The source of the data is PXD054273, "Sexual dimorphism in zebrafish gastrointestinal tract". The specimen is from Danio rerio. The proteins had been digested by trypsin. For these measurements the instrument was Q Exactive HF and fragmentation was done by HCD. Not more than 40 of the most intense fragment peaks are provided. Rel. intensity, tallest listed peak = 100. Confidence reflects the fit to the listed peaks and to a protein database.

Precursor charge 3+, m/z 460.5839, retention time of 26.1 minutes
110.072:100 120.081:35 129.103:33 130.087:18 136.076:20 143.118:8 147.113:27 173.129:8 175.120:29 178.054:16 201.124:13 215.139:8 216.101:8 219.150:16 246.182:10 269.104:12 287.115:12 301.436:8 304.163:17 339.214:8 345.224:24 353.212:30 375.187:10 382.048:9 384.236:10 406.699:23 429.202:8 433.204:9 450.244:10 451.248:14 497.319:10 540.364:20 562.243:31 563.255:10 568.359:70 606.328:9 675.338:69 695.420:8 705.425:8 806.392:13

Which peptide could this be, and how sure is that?
RAGVLAHLEEER (confidence 0.99)

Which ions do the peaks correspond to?
imm H (110.072), y1 (175.120), y2 (304.163), b7++ (353.212), b4 (384.236), y6++ (406.699), y3 (433.204), b5 (497.319), a6 (540.364), y4 (562.243), b6 (568.359), y5 (675.338), b7 (705.425)

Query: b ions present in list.
b4, b5, b6 and b7.